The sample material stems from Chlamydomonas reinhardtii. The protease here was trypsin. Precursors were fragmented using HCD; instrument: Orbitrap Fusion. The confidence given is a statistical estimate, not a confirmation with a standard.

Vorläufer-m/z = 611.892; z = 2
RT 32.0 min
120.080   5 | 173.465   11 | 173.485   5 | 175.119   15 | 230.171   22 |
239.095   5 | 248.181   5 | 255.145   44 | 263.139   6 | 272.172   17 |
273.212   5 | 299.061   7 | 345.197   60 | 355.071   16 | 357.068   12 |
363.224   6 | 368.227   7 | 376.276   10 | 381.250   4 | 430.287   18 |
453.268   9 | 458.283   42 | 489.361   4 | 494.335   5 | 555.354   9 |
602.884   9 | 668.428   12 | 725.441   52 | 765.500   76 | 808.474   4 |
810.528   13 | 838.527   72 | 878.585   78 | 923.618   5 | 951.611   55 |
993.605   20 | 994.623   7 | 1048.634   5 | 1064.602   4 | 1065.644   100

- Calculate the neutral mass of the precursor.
  1221.769 Da. Working: subtract the proton mass 1.00728 from the m/z, then multiply by 2.

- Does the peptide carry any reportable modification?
  Yes. To report: a TMT 6/10/11-plex tag on the N-terminus.

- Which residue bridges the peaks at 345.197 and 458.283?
  The spacing of 113.086 matches leucine or isoleucine (L/I), whose residue mass is 113.084.

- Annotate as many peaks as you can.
  175.119	y1 +R
272.172	y2 +P
765.500	y7
878.585	y8 +L
345.197	b1 +[+229.1629]-D
458.283	b2 +L
725.441	b5 +PLG
838.527	b6 +L
951.611	b7 +L
255.145	y2-NH3
368.227	y3-NH3
430.287	a2
810.528	a6
923.618	a7
602.884	p-H2O²⁺
381.250	internal LPLG
494.335	internal PLGLL
230.171	tag ion

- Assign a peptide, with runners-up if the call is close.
  [+229.1629]-DLPLGLLPR, probability 99%

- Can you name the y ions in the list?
  y1, y2, y7 and y8.